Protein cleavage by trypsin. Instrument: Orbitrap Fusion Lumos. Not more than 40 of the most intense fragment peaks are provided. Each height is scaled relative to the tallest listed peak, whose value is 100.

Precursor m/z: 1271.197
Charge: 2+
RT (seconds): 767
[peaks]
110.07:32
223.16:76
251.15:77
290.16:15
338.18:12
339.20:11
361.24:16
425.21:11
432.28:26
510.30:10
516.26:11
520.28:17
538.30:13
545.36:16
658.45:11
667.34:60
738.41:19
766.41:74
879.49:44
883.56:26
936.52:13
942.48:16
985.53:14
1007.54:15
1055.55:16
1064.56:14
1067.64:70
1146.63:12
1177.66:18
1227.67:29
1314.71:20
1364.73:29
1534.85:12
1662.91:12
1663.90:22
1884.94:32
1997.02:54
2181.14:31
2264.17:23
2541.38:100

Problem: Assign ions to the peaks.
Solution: 361.24 -> y3+ +TLK, 432.28 -> y4+ +A, 545.36 -> y5+ +I, 658.45 -> y6+ +L, 883.56 -> y8+ +PQ, 1067.64 -> y10+ +PS, 1227.67 -> y11+ +C(+57.02), 1364.73 -> y12+ +H, 1534.85 -> y14+ +GL, 1662.91 -> y16+ +GA, 251.15 -> b2+ +HI, 338.18 -> b3+ +S, 425.21 -> b4+ +S, 538.30 -> b5+ +L, 667.34 -> b6+ +E, 766.41 -> b7+ +V, 879.49 -> b8+ +I, 936.52 -> b9+ +G, 1007.54 -> b10+ +A, 1064.56 -> b11+ +G, 1177.66 -> b12+ +L, 1314.71 -> b13+ +H, 942.48 -> b18++, 1997.02 -> b19+ +L, 1055.55 -> b20++ +I, 2181.14 -> b21+ +A, 520.28 -> b5-H2O+, 2264.17 -> b22-H2O+, 223.16 -> a2+, 510.30 -> a5+, 738.41 -> a7+, 2541.38 -> precursor+, 339.20 -> internal PQL, 110.07 -> imm(H)

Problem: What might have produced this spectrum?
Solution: HISSLEVIGAGLHC(+57.02)PSPQLIATLK (confident)

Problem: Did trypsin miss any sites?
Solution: No site was missed.

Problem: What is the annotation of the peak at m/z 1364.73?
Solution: m/z 1364.73 is identified as y12+, representing the last 12 residues (HCPSPQLIATLK), charge 1+.

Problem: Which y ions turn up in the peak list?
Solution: y3, y4, y5, y6, y8, y10, y11, y12, y14 and y16.

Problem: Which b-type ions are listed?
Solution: b2, b3, b4, b5, b6, b7, b8, b9, b10, b11, b12, b13, b18, b19, b20 and b21.